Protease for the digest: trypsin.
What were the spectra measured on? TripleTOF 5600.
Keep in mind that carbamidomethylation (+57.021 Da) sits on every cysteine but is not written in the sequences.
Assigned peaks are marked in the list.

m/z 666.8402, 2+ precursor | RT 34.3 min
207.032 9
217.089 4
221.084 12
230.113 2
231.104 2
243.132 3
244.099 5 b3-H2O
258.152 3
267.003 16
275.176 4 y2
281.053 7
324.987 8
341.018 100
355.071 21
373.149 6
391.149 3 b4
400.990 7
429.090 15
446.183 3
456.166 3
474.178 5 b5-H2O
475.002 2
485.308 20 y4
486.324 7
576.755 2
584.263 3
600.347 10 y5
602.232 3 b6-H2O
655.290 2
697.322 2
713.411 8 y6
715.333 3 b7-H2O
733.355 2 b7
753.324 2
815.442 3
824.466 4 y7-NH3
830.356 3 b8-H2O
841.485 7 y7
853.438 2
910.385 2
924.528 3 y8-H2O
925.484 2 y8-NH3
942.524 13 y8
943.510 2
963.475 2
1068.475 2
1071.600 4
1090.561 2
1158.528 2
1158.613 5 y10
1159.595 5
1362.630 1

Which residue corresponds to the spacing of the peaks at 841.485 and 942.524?
A gap of 101.039 fits threonine (T), residue mass 101.048.

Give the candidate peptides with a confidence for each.
#1 SSSETQLDPIQK (99%)

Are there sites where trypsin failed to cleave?
No site was missed.